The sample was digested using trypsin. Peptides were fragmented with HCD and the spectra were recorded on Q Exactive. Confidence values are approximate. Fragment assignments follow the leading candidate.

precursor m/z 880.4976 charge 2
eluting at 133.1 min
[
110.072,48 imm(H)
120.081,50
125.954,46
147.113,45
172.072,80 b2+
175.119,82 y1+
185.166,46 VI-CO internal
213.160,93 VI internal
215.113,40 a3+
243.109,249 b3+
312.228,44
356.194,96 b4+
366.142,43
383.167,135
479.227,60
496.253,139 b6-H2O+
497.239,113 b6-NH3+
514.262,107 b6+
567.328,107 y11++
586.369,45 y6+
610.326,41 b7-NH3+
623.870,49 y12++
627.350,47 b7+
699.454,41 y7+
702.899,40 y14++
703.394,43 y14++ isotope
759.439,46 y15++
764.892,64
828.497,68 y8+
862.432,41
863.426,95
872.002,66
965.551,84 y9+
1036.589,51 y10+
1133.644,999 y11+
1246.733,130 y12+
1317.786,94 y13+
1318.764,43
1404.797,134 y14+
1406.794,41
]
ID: NGALSALPAHELGAAVIR
Assignment confidence: 99%
Lower-ranked matches: none close
Formula: C77H130N24O23
Bond coverage: 12 of 17
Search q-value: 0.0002
Peptide ends: one end was not made by the enzyme